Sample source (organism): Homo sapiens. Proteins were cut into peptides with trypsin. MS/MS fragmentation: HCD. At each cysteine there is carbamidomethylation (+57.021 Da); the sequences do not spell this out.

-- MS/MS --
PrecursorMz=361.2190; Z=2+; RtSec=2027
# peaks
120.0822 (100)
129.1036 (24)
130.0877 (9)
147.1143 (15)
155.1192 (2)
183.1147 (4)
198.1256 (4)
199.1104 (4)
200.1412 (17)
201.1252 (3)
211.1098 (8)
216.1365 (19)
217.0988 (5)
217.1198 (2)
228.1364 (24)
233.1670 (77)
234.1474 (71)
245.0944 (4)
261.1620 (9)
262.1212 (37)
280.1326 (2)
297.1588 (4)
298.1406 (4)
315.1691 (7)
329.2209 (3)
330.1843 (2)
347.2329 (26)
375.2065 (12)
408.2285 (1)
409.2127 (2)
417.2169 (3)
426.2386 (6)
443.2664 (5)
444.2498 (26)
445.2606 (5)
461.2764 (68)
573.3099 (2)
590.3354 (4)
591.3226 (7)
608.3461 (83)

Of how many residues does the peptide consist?
It contains 6 residues.

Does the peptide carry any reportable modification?
Modifications to report: none.

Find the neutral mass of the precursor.
In daltons, 720.423, from (m/z − 1.00728) × 2.

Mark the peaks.
147.1143 is y1+, 234.1474 is y2+, 347.2329 is y3+, 461.2764 is y4+, 608.3461 is y5+, 261.1620 is b2+, 375.2065 is b3+, 129.1036 is y1-H2O+, 130.0877 is y1-NH3+, 216.1365 is y2-H2O+, 217.1198 is y2-NH3+, 329.2209 is y3-H2O+, 443.2664 is y4-H2O+, 444.2498 is y4-NH3+, 590.3354 is y5-H2O+, 591.3226 is y5-NH3+, 233.1670 is a2+, 183.1147 is int LS-H2O, 200.1412 is int NL-CO, 201.1252 is int LS, 228.1364 is int NL, 262.1212 is int FN, 297.1588 is int NLS-H2O, 315.1691 is int NLS, 120.0822 is immonium F

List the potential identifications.
LFNLSK
Confidence: 99%

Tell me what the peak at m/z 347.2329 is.
The peak at m/z 347.2329 comes from y3+, that is, the last 3 residues (LSK), charge 1+.

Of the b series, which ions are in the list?
b2 and b3.